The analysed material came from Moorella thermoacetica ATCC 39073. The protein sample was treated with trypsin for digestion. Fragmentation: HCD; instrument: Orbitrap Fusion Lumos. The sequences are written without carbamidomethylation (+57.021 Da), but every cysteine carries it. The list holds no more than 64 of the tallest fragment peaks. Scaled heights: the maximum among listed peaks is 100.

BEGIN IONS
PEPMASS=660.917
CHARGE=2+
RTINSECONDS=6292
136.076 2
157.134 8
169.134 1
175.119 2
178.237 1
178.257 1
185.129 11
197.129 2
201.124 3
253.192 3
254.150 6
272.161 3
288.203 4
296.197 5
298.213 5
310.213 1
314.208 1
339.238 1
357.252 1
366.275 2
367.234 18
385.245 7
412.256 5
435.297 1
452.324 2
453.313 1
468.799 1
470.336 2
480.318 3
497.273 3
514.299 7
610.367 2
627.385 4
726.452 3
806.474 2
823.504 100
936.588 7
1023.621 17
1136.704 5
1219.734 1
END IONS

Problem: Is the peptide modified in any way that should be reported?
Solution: The answer is no.

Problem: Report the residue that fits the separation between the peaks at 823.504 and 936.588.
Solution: The gap equals 113.084 and corresponds to leucine or isoleucine (L/I), which has a residue mass of 113.084.

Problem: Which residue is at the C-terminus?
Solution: Arginine (R)

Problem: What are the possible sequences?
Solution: ALLSLPVLPELR - 99%

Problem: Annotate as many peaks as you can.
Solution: 175.119 y(1); 288.203 y(2); 514.299 y(4); 627.385 y(5); 726.452 y(6); 823.504 y(7); 412.256 y(7)++; 936.588 y(8); 468.799 y(8)++; 1023.621 y(9); 1136.704 y(10); 185.129 b(2); 298.213 b(3); 385.245 b(4); 497.273 y(4)-NH3; 806.474 y(7)-NH3; 367.234 b(4)-H2O; 480.318 b(5)-H2O; 157.134 a(2); 357.252 a(4); 169.134 int PV-CO; 197.129 int PV; 201.124 int LS; 296.197 int LLS-H2O; 310.213 int LPV; 314.208 int LLS

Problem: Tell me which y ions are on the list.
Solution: y1, y2, y4, y5, y6, y7, y8, y9 and y10.